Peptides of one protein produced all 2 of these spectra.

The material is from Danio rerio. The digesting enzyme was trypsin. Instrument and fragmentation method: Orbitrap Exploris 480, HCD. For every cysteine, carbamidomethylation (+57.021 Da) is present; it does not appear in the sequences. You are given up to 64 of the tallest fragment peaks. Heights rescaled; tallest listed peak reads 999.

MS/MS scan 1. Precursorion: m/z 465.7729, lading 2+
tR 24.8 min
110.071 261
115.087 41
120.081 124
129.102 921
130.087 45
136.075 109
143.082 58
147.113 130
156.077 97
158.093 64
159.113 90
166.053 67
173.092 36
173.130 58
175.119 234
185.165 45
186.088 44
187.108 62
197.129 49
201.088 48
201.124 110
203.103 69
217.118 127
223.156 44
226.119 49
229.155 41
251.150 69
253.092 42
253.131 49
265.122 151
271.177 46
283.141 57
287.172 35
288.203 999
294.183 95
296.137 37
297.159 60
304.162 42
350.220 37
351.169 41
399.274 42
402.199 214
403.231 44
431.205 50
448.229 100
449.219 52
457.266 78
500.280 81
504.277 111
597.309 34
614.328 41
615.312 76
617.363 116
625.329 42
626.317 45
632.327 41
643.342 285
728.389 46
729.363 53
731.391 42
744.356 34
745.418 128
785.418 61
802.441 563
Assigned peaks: 175.12 -> y1; 288.20 -> y2; 403.23 -> y3; 504.28 -> y4; 617.36 -> y5; 745.42 -> y6; 802.44 -> y7; 643.34 -> b6; 158.09 -> y1-NH3; 271.18 -> y2-NH3; 728.39 -> y6-NH3; 785.42 -> y7-NH3; 297.16 -> b3-NH3; 625.33 -> b6-H2O; 626.32 -> b6-NH3; 186.09 -> int GQ
Best candidate: KGQITDIR
Conf.: secure, 99%

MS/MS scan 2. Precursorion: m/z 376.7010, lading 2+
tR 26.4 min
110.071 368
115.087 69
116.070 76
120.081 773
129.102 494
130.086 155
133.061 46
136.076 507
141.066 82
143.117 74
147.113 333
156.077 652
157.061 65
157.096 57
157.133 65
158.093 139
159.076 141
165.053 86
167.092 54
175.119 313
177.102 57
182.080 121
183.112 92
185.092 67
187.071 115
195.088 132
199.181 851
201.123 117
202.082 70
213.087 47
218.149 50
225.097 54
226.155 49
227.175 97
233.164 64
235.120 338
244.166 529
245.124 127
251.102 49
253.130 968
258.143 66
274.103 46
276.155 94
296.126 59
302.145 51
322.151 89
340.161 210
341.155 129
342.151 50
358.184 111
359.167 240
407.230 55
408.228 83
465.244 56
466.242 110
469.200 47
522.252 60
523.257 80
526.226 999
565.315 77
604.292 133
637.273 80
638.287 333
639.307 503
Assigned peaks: 156.08 -> y1; 253.13 -> y2; 340.16 -> y3; 469.20 -> y4; 526.23 -> y5; 639.31 -> y6; 227.18 -> b2; 235.12 -> y2-H2O; 322.15 -> y3-H2O; 199.18 -> a2; 274.10 -> int GES; 110.07 -> imm H
Best candidate: IIGESPH
Conf.: secure, 99%

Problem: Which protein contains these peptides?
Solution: Vitellogenin 3, phosvitinless isoform X1 (vtg3, A0AC58GPD5).

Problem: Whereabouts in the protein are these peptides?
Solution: IIGESPH (72-78), KGQITDIR (125-132).

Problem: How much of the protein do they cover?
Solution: They account for 15 of the protein's 1265 residues (1%).